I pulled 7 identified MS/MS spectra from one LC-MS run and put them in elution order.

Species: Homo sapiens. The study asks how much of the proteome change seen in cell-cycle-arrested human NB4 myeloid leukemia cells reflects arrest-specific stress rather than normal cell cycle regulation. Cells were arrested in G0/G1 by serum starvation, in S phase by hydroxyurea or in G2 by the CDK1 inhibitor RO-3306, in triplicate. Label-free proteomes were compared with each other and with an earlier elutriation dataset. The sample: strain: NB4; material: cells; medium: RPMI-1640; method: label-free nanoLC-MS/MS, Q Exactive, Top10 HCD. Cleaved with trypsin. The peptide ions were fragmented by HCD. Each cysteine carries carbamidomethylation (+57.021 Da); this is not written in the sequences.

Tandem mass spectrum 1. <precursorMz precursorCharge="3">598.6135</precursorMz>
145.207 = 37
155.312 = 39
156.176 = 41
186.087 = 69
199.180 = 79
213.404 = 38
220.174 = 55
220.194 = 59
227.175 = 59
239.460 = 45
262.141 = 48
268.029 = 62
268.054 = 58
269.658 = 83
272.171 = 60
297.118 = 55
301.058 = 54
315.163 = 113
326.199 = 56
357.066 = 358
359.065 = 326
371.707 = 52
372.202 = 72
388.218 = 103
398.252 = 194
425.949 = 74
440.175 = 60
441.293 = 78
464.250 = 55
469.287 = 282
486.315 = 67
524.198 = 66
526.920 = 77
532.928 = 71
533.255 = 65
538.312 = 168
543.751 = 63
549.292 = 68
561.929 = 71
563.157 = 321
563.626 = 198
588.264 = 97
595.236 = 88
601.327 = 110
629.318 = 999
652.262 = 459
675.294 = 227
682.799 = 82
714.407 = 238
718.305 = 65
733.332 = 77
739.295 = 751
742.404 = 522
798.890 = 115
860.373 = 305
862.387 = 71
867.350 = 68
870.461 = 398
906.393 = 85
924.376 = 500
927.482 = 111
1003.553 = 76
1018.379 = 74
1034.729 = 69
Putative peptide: RLQACLQGQSGADM(ox)DK, 0.99
Mods: oxidation on M14; Precursor mass error: -0.5 ppm; Bond coverage: 11 of 15
Assignments:
145.207 = 37 = unassigned
155.312 = 39 = unassigned
156.176 = 41 = unassigned
186.087 = 69 = int QG
199.180 = 79 = unassigned
213.404 = 38 = unassigned
220.174 = 55 = unassigned
220.194 = 59 = unassigned
227.175 = 59 = unassigned
239.460 = 45 = unassigned
262.141 = 48 = y2
268.029 = 62 = unassigned
268.054 = 58 = unassigned
269.658 = 83 = unassigned
272.171 = 60 = unassigned
297.118 = 55 = unassigned
301.058 = 54 = unassigned
315.163 = 113 = b5²⁺
326.199 = 56 = unassigned
357.066 = 358 = unassigned
359.065 = 326 = unassigned
371.707 = 52 = b6²⁺
372.202 = 72 = unassigned
388.218 = 103 = unassigned
398.252 = 194 = b3
425.949 = 74 = unassigned
440.175 = 60 = unassigned
441.293 = 78 = a4
464.250 = 55 = b8²⁺
469.287 = 282 = b4
486.315 = 67 = unassigned
524.198 = 66 = y4
526.920 = 77 = unassigned
532.928 = 71 = unassigned
533.255 = 65 = unassigned
538.312 = 168 = unassigned
543.751 = 63 = unassigned
549.292 = 68 = unassigned
561.929 = 71 = unassigned
563.157 = 321 = unassigned
563.626 = 198 = unassigned
588.264 = 97 = y6-CH4SO
595.236 = 88 = y5
601.327 = 110 = a5
629.318 = 999 = b5
652.262 = 459 = y6
675.294 = 227 = y7-CH4SO
682.799 = 82 = unassigned
714.407 = 238 = a6
718.305 = 65 = unassigned
733.332 = 77 = unassigned
739.295 = 751 = y7
742.404 = 522 = b6
798.890 = 115 = unassigned
860.373 = 305 = y9-CH4SO
862.387 = 71 = unassigned
867.350 = 68 = y8
870.461 = 398 = b7
906.393 = 85 = unassigned
924.376 = 500 = y9
927.482 = 111 = b8
1003.553 = 76 = unassigned
1018.379 = 74 = unassigned
1034.729 = 69 = unassigned

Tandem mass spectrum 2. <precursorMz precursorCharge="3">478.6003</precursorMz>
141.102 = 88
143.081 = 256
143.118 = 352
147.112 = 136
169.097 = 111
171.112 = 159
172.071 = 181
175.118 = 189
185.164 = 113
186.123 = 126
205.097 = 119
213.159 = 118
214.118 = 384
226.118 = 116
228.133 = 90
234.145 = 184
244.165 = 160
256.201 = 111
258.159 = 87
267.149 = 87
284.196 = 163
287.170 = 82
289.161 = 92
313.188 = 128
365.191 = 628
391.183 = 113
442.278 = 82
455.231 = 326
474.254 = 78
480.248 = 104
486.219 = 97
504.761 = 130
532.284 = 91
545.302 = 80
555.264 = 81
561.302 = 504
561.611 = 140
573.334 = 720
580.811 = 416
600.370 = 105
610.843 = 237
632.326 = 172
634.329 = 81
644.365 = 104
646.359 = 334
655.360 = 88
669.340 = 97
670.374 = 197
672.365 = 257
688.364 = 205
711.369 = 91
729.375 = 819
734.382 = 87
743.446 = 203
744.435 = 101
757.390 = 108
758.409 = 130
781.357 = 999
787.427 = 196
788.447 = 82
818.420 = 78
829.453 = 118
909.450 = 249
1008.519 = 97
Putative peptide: (carb)-VAVLVKPEHENR, 0.99
Mods: carbamylation on the N-terminus; Precursor mass error: +0.3 ppm; Bond coverage: 9 of 11; Species: Homo sapiens
Assignments:
141.102 = 88 = unassigned
143.081 = 256 = b1
143.118 = 352 = unassigned
147.112 = 136 = unassigned
169.097 = 111 = unassigned
171.112 = 159 = unassigned
172.071 = 181 = unassigned
175.118 = 189 = y1
185.164 = 113 = unassigned
186.123 = 126 = a2
205.097 = 119 = unassigned
213.159 = 118 = unassigned
214.118 = 384 = b2
226.118 = 116 = unassigned
228.133 = 90 = unassigned
234.145 = 184 = unassigned
244.165 = 160 = unassigned
256.201 = 111 = unassigned
258.159 = 87 = unassigned
267.149 = 87 = unassigned
284.196 = 163 = int AVL
287.170 = 82 = unassigned
289.161 = 92 = y2
313.188 = 128 = b3
365.191 = 628 = unassigned
391.183 = 113 = y6²⁺
442.278 = 82 = unassigned
455.231 = 326 = y7²⁺
474.254 = 78 = unassigned
480.248 = 104 = unassigned
486.219 = 97 = unassigned
504.761 = 130 = y8²⁺
532.284 = 91 = unassigned
545.302 = 80 = unassigned
555.264 = 81 = y4
561.302 = 504 = y9²⁺
561.611 = 140 = unassigned
573.334 = 720 = unassigned
580.811 = 416 = unassigned
600.370 = 105 = unassigned
610.843 = 237 = y10²⁺
632.326 = 172 = unassigned
634.329 = 81 = unassigned
644.365 = 104 = unassigned
646.359 = 334 = y11²⁺
655.360 = 88 = unassigned
669.340 = 97 = unassigned
670.374 = 197 = unassigned
672.365 = 257 = unassigned
688.364 = 205 = unassigned
711.369 = 91 = unassigned
729.375 = 819 = unassigned
734.382 = 87 = unassigned
743.446 = 203 = unassigned
744.435 = 101 = unassigned
757.390 = 108 = unassigned
758.409 = 130 = unassigned
781.357 = 999 = y6
787.427 = 196 = unassigned
788.447 = 82 = unassigned
818.420 = 78 = unassigned
829.453 = 118 = unassigned
909.450 = 249 = y7
1008.519 = 97 = y8

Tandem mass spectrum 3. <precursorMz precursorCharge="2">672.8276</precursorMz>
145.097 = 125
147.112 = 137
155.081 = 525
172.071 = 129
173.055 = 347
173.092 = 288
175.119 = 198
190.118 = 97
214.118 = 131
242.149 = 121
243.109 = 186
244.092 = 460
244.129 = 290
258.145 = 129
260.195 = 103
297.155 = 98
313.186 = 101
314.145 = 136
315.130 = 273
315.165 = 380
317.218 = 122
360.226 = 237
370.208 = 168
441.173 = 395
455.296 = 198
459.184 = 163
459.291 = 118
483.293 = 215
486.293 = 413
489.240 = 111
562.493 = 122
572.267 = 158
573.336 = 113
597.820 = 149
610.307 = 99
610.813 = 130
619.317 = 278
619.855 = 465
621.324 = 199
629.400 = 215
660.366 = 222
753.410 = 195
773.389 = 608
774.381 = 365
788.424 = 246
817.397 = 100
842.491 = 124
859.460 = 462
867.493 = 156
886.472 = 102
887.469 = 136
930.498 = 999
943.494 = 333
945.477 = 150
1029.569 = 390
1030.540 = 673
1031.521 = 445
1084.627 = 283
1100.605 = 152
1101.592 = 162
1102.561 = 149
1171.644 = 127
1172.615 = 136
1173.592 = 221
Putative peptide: (carb)-Q(deam)AASGLVGQENAR, 0.99
Mods: carbamylation on the N-terminus and deamidation on Q1; Precursor mass error: -1.7 ppm; Bond coverage: 8 of 12; Species: Homo sapiens
Assignments:
145.097 = 125 = unassigned
147.112 = 137 = unassigned
155.081 = 525 = unassigned
172.071 = 129 = unassigned
173.055 = 347 = b1
173.092 = 288 = unassigned
175.119 = 198 = y1
190.118 = 97 = unassigned
214.118 = 131 = unassigned
242.149 = 121 = unassigned
243.109 = 186 = unassigned
244.092 = 460 = b2
244.129 = 290 = unassigned
258.145 = 129 = int SGL
260.195 = 103 = unassigned
297.155 = 98 = unassigned
313.186 = 101 = unassigned
314.145 = 136 = unassigned
315.130 = 273 = b3
315.165 = 380 = unassigned
317.218 = 122 = unassigned
360.226 = 237 = unassigned
370.208 = 168 = unassigned
441.173 = 395 = b5-H2O
455.296 = 198 = unassigned
459.184 = 163 = b5
459.291 = 118 = unassigned
483.293 = 215 = unassigned
486.293 = 413 = unassigned
489.240 = 111 = y4
562.493 = 122 = unassigned
572.267 = 158 = b6
573.336 = 113 = unassigned
597.820 = 149 = unassigned
610.307 = 99 = unassigned
610.813 = 130 = unassigned
619.317 = 278 = unassigned
619.855 = 465 = unassigned
621.324 = 199 = unassigned
629.400 = 215 = unassigned
660.366 = 222 = unassigned
753.410 = 195 = unassigned
773.389 = 608 = y7
774.381 = 365 = unassigned
788.424 = 246 = unassigned
817.397 = 100 = unassigned
842.491 = 124 = unassigned
859.460 = 462 = unassigned
867.493 = 156 = unassigned
886.472 = 102 = y8
887.469 = 136 = unassigned
930.498 = 999 = unassigned
943.494 = 333 = y9
945.477 = 150 = unassigned
1029.569 = 390 = unassigned
1030.540 = 673 = unassigned
1031.521 = 445 = unassigned
1084.627 = 283 = unassigned
1100.605 = 152 = unassigned
1101.592 = 162 = unassigned
1102.561 = 149 = unassigned
1171.644 = 127 = unassigned
1172.615 = 136 = unassigned
1173.592 = 221 = unassigned

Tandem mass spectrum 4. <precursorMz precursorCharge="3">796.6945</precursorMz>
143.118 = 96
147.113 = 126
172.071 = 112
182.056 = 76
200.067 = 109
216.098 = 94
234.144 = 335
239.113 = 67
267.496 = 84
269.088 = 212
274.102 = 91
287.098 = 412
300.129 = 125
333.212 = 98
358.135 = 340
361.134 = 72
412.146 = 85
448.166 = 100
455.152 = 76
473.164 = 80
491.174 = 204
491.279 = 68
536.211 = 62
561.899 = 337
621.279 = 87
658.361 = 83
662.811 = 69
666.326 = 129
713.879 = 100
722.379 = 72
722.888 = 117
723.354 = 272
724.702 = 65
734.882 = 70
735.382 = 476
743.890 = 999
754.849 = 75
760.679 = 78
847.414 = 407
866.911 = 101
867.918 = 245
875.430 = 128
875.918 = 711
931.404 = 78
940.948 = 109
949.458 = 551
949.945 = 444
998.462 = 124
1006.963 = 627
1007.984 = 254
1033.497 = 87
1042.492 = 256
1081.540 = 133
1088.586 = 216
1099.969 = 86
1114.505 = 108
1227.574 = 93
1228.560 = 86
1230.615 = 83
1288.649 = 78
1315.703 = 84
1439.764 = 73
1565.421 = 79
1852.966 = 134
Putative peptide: (carb)-SSSADFGTFNTSQSHQTASAVSK, 0.99
Mods: carbamylation on the N-terminus; Precursor mass error: -0.4 ppm; Bond coverage: 12 of 22; Species: Homo sapiens
Assignments:
143.118 = 96 = unassigned
147.113 = 126 = y1
172.071 = 112 = unassigned
182.056 = 76 = unassigned
200.067 = 109 = b2-H2O
216.098 = 94 = int NT
234.144 = 335 = y2
239.113 = 67 = unassigned
267.496 = 84 = unassigned
269.088 = 212 = unassigned
274.102 = 91 = int SAD
287.098 = 412 = b3-H2O
300.129 = 125 = unassigned
333.212 = 98 = y3
358.135 = 340 = b4-H2O
361.134 = 72 = int SSAD
412.146 = 85 = unassigned
448.166 = 100 = unassigned
455.152 = 76 = unassigned
473.164 = 80 = b5-H2O
491.174 = 204 = b5
491.279 = 68 = y5
536.211 = 62 = unassigned
561.899 = 337 = unassigned
621.279 = 87 = unassigned
658.361 = 83 = unassigned
662.811 = 69 = unassigned
666.326 = 129 = y13²⁺
713.879 = 100 = unassigned
722.379 = 72 = unassigned
722.888 = 117 = unassigned
723.354 = 272 = y14²⁺
724.702 = 65 = unassigned
734.882 = 70 = unassigned
735.382 = 476 = unassigned
743.890 = 999 = unassigned
754.849 = 75 = unassigned
760.679 = 78 = unassigned
847.414 = 407 = y16²⁺
866.911 = 101 = y17-H2O²⁺
867.918 = 245 = unassigned
875.430 = 128 = unassigned
875.918 = 711 = y17²⁺
931.404 = 78 = unassigned
940.948 = 109 = y18-NH3²⁺
949.458 = 551 = y18²⁺
949.945 = 444 = unassigned
998.462 = 124 = y19-NH3²⁺
1006.963 = 627 = y19²⁺
1007.984 = 254 = unassigned
1033.497 = 87 = y20-H2O²⁺
1042.492 = 256 = y20²⁺
1081.540 = 133 = unassigned
1088.586 = 216 = unassigned
1099.969 = 86 = unassigned
1114.505 = 108 = unassigned
1227.574 = 93 = unassigned
1228.560 = 86 = unassigned
1230.615 = 83 = y12
1288.649 = 78 = unassigned
1315.703 = 84 = unassigned
1439.764 = 73 = unassigned
1565.421 = 79 = unassigned
1852.966 = 134 = unassigned

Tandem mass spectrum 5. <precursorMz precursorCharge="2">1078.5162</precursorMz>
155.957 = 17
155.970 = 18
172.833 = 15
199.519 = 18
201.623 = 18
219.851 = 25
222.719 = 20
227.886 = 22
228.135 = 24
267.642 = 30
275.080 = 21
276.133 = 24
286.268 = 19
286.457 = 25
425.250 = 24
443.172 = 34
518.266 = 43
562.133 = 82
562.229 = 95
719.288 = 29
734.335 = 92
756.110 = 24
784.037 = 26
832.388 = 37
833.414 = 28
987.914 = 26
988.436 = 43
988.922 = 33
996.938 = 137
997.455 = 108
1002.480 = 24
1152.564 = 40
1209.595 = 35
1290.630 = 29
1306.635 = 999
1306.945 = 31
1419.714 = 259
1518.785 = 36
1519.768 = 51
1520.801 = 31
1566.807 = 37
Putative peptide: FQNCSVLPGGVYVSETQNR selected as M+1, 0.90
Mods: only the fixed ones; Bond coverage: 9 of 18; Species: Homo sapiens
Assignments:
155.957 = 17 = unassigned
155.970 = 18 = unassigned
172.833 = 15 = unassigned
199.519 = 18 = unassigned
201.623 = 18 = unassigned
219.851 = 25 = unassigned
222.719 = 20 = unassigned
227.886 = 22 = unassigned
228.135 = 24 = unassigned
267.642 = 30 = unassigned
275.080 = 21 = int NC
276.133 = 24 = b2
286.268 = 19 = unassigned
286.457 = 25 = unassigned
425.250 = 24 = unassigned
443.172 = 34 = unassigned
518.266 = 43 = y4
562.133 = 82 = unassigned
562.229 = 95 = unassigned
719.288 = 29 = b6-NH3
734.335 = 92 = y6
756.110 = 24 = unassigned
784.037 = 26 = unassigned
832.388 = 37 = unassigned
833.414 = 28 = y7
987.914 = 26 = unassigned
988.436 = 43 = unassigned
988.922 = 33 = unassigned
996.938 = 137 = unassigned
997.455 = 108 = unassigned
1002.480 = 24 = unassigned
1152.564 = 40 = y10
1209.595 = 35 = y11
1290.630 = 29 = unassigned
1306.635 = 999 = y12
1306.945 = 31 = unassigned
1419.714 = 259 = y13
1518.785 = 36 = y14
1519.768 = 51 = unassigned
1520.801 = 31 = unassigned
1566.807 = 37 = unassigned

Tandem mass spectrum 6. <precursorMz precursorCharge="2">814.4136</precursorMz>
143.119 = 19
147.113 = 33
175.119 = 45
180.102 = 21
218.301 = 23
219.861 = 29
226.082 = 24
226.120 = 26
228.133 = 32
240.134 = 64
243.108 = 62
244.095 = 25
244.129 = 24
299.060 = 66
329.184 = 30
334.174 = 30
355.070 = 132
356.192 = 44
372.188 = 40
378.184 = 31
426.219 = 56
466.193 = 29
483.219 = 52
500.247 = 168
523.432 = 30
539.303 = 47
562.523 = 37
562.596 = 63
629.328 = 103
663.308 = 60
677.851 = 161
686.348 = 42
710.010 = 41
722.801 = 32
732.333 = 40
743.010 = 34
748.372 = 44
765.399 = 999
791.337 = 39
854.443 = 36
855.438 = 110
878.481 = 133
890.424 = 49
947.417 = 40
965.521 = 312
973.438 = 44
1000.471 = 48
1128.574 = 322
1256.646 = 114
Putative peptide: (carb)-TLNQYSIPEINHR, 0.99
Mods: carbamylation on the N-terminus; Precursor mass error: +0.8 ppm; Bond coverage: 8 of 12; Species: Homo sapiens
Assignments:
143.119 = 19 = unassigned
147.113 = 33 = unassigned
175.119 = 45 = y1
180.102 = 21 = unassigned
218.301 = 23 = unassigned
219.861 = 29 = unassigned
226.082 = 24 = unassigned
226.120 = 26 = unassigned
228.133 = 32 = int LN
240.134 = 64 = b2-H2O
243.108 = 62 = int NQ
244.095 = 25 = unassigned
244.129 = 24 = unassigned
299.060 = 66 = unassigned
329.184 = 30 = unassigned
334.174 = 30 = unassigned
355.070 = 132 = unassigned
356.192 = 44 = int LNQ
372.188 = 40 = b3
378.184 = 31 = unassigned
426.219 = 56 = y3
466.193 = 29 = unassigned
483.219 = 52 = b4-NH3
500.247 = 168 = b4
523.432 = 30 = unassigned
539.303 = 47 = y4
562.523 = 37 = unassigned
562.596 = 63 = unassigned
629.328 = 103 = unassigned
663.308 = 60 = b5
677.851 = 161 = unassigned
686.348 = 42 = unassigned
710.010 = 41 = unassigned
722.801 = 32 = unassigned
732.333 = 40 = b6-H2O
743.010 = 34 = unassigned
748.372 = 44 = y6-NH3
765.399 = 999 = y6
791.337 = 39 = unassigned
854.443 = 36 = unassigned
855.438 = 110 = unassigned
878.481 = 133 = y7
890.424 = 49 = unassigned
947.417 = 40 = unassigned
965.521 = 312 = y8
973.438 = 44 = unassigned
1000.471 = 48 = unassigned
1128.574 = 322 = y9
1256.646 = 114 = y10

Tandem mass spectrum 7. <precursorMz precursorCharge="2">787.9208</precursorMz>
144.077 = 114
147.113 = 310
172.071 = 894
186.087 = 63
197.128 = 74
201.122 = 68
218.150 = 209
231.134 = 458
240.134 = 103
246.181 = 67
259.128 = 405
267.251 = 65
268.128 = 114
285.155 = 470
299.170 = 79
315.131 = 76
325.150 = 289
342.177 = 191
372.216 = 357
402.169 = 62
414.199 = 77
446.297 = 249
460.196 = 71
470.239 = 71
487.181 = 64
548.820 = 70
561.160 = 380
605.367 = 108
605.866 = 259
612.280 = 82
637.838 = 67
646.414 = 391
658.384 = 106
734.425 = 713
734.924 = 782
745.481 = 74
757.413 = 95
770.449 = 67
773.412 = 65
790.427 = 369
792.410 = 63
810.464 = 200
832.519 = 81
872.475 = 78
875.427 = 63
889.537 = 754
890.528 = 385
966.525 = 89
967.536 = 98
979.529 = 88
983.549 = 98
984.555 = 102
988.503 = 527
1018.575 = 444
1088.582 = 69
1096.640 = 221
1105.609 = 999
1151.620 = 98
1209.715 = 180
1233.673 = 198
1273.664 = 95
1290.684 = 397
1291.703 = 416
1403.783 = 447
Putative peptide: (carb)-QLGQSEGSVSLSLVK, 0.99
Mods: carbamylation on the N-terminus; Precursor mass error: -2.6 ppm; Bond coverage: 12 of 14; Species: Homo sapiens
Assignments:
144.077 = 114 = a1
147.113 = 310 = y1
172.071 = 894 = b1
186.087 = 63 = int GQ
197.128 = 74 = unassigned
201.122 = 68 = int SL
218.150 = 209 = unassigned
231.134 = 458 = unassigned
240.134 = 103 = unassigned
246.181 = 67 = y2
259.128 = 405 = unassigned
267.251 = 65 = unassigned
268.128 = 114 = b2-NH3
285.155 = 470 = b2
299.170 = 79 = int LGQ
315.131 = 76 = unassigned
325.150 = 289 = b3-NH3
342.177 = 191 = b3
372.216 = 357 = unassigned
402.169 = 62 = unassigned
414.199 = 77 = unassigned
446.297 = 249 = y4
460.196 = 71 = unassigned
470.239 = 71 = b4
487.181 = 64 = unassigned
548.820 = 70 = unassigned
561.160 = 380 = unassigned
605.367 = 108 = unassigned
605.866 = 259 = unassigned
612.280 = 82 = unassigned
637.838 = 67 = unassigned
646.414 = 391 = y6
658.384 = 106 = unassigned
734.425 = 713 = unassigned
734.924 = 782 = unassigned
745.481 = 74 = y7
757.413 = 95 = unassigned
770.449 = 67 = unassigned
773.412 = 65 = unassigned
790.427 = 369 = unassigned
792.410 = 63 = unassigned
810.464 = 200 = unassigned
832.519 = 81 = y8
872.475 = 78 = unassigned
875.427 = 63 = unassigned
889.537 = 754 = y9
890.528 = 385 = unassigned
966.525 = 89 = unassigned
967.536 = 98 = unassigned
979.529 = 88 = unassigned
983.549 = 98 = unassigned
984.555 = 102 = unassigned
988.503 = 527 = unassigned
1018.575 = 444 = y10
1088.582 = 69 = y11-NH3
1096.640 = 221 = unassigned
1105.609 = 999 = y11
1151.620 = 98 = unassigned
1209.715 = 180 = unassigned
1233.673 = 198 = y12
1273.664 = 95 = y13-NH3
1290.684 = 397 = y13
1291.703 = 416 = unassigned
1403.783 = 447 = y14